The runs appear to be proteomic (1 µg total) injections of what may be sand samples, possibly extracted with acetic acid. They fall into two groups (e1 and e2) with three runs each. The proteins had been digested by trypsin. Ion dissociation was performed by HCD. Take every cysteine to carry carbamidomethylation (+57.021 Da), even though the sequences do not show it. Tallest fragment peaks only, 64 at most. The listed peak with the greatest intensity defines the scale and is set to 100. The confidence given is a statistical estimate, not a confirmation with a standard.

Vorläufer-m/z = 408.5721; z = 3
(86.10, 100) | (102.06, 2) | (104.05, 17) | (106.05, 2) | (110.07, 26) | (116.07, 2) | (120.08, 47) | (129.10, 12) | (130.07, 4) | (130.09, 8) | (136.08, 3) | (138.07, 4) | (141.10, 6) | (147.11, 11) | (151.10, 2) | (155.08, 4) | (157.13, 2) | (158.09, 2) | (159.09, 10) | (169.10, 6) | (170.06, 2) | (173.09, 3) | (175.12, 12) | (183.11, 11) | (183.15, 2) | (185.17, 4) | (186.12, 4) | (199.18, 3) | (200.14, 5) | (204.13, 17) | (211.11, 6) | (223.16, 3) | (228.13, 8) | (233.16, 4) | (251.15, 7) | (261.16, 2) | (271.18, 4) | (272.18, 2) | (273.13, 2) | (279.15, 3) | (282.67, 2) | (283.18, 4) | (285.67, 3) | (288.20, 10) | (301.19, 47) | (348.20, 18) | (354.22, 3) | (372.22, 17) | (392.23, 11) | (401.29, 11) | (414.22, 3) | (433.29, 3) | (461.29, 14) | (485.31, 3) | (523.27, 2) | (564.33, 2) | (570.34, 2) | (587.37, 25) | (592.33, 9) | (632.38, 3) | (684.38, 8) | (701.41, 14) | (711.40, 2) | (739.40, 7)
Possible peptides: {"PLHLMFIAPGK": "high, 99%"}
Molecular formula: C59H94N14O12S
Calculated mass: 1222.6896 Da
Precursor error: +3.9 ppm
Intensity explained: 69%
Interpreted peaks: 86.10 = immonium L/I, 104.05 = immonium M, 110.07 = immonium H, 120.08 = immonium F, 129.10 = y(1)-H2O, 130.09 = y(1)-NH3, 141.10 = internal-AP-CO, 147.11 = y(1), 151.10 = y(3)++, 155.08 = internal-PG, 169.10 = internal-AP, 183.15 = a(2), 186.12 = y(2)-H2O, 204.13 = y(2), 223.16 = internal-LH-CO, 233.16 = internal-FI-CO, 251.15 = internal-LH, 261.16 = internal-FI, 283.18 = y(3)-H2O, 301.19 = y(3), 348.20 = b(3), 354.22 = y(4)-H2O, 372.22 = y(4), 433.29 = a(4), 461.29 = b(4), 485.31 = y(5), 564.33 = a(5), 592.33 = b(5), 632.38 = y(6), 711.40 = a(6), 739.40 = b(6)